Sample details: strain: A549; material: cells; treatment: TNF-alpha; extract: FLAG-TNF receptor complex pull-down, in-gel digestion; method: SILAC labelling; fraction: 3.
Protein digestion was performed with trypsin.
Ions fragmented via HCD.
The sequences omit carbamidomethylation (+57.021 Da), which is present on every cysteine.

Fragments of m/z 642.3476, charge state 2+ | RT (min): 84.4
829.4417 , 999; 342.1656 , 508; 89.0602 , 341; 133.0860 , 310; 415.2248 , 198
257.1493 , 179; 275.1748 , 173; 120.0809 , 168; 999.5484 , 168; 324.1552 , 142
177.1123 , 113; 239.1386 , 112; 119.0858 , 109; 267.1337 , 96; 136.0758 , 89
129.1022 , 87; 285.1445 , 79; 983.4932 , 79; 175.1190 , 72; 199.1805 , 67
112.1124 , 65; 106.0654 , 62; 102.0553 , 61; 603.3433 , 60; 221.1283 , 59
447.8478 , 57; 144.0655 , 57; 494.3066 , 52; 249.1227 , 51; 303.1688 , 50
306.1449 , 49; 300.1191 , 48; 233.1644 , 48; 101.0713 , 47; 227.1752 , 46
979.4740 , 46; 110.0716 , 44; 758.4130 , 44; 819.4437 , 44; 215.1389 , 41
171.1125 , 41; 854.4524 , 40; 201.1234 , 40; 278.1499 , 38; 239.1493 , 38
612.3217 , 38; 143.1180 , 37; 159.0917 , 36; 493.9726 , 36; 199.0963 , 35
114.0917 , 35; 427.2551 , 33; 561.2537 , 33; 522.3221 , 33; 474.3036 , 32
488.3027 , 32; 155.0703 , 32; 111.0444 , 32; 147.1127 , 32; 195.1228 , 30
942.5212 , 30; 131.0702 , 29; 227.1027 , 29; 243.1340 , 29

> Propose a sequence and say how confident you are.
(ac)-ELGLPEELVSR [secure, 99%]

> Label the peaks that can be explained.
102.0553 [imm E] | 143.1180 [LG-CO internal] | 144.0655 [a1] | 171.1125 [LG internal] | 175.1190 [y1] | 215.1389 [EL-CO internal] | 227.1027 [PE internal] | 243.1340 [EL internal] | 257.1493 [a2] | 267.1337 [b2-H2O] | 285.1445 [b2] | 324.1552 [b3-H2O] | 342.1656 [b3] | 415.2248 [y7++] | 474.3036 [y4] | 603.3433 [y5] | 829.4417 [y7] | 942.5212 [y8] | 999.5484 [y9]

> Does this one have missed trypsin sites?
No.

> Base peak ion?
m/z 829.4417 is labelled y7, which refers to the last 7 residues (PEELVSR), charge 1+.